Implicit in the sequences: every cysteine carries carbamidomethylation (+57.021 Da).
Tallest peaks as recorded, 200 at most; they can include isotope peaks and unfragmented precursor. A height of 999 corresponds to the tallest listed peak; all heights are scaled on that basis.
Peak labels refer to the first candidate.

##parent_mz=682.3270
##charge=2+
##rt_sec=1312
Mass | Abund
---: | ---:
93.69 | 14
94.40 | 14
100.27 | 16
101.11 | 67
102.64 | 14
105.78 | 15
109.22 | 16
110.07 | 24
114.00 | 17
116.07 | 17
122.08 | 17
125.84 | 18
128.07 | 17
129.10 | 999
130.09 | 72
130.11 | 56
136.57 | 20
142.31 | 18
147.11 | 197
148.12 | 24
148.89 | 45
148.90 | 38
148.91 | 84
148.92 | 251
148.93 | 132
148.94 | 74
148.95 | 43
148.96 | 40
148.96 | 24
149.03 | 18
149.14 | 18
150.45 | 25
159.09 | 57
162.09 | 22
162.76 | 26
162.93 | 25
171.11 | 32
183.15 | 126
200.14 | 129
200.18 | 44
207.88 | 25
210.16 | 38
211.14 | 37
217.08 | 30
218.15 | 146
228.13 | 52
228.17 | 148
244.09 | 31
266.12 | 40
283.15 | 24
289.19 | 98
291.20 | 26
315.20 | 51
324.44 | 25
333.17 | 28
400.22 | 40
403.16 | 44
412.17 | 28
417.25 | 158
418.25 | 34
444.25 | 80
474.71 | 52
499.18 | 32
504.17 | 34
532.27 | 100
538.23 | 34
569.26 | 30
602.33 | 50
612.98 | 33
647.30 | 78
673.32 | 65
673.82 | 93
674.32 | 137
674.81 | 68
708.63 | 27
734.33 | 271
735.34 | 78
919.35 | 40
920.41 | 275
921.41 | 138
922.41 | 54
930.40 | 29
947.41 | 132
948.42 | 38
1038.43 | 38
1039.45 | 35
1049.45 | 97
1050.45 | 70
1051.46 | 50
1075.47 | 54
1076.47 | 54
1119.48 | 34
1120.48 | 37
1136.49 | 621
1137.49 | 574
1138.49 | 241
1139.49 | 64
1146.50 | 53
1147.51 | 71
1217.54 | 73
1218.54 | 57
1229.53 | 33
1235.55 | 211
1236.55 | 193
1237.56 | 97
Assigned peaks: 147.11 y1 +K, 218.15 y2 +A, 289.19 y3 +A, 417.25 y4 +Q, 532.27 y5 +D, 647.30 y6 +D, 734.33 y7 +S, 920.41 y8 +W, 1049.45 y9 +E, 1136.49 y10 +S, 1235.55 y11 +V, 228.17 b2 +KV, 315.20 b3 +S, 444.25 b4 +E, 947.41 b8, 1075.47 b9 +Q, 538.23 b9++, 1146.50 b10 +A, 1217.54 b11 +A, 129.10 y1-H2O, 130.09 y1-NH3, 200.14 y2-H2O, 400.22 y4-NH3, 210.16 b2-H2O, 211.14 b2-NH3, 101.11 a1, 200.18 a2, 673.32 parent-H2O++, 673.82 parent-NH3++, 217.08 int(SE), 244.09 int(DQ), 403.16 int(SEW), 504.17 int(WSDD), 159.09 imm W, 130.11 y1-H2O isotope, 148.12 y1 isotope, 418.25 y4 isotope, 674.32 parent-NH3++ isotope, 735.34 y7 isotope, 921.41 y8 isotope, 922.41 y8 2nd isotope, 948.42 b8 isotope, 1050.45 y9 isotope, 1051.46 y9 2nd isotope, 1076.47 b9 isotope, 1137.49 y10 isotope, 1138.49 y10 2nd isotope, 1139.49 y10 3rd isotope, 1147.51 b10 isotope, 1218.54 b11 isotope, 1236.55 y11 isotope, 1237.56 y11 2nd isotope
What it could be:
- KVSEWSDDQAAK [very high, 99%]
Modifications: none; Elemental formula: C58H90N16O22; Calculated mass: 1362.6416 Da; Precursor mass error: -1.5 ppm; Share of listed intensity explained: 77%; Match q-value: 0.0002; Species: Prevotella intermedia; Peptide ends: one end was not made by the enzyme

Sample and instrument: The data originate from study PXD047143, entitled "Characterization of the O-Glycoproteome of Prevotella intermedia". Taxon: Prevotella intermedia ATCC 25611 = DSM 20706. The sample: strain: ATCC 25611. Digestion enzyme: trypsin. The mass spectrometer was Orbitrap Fusion Lumos.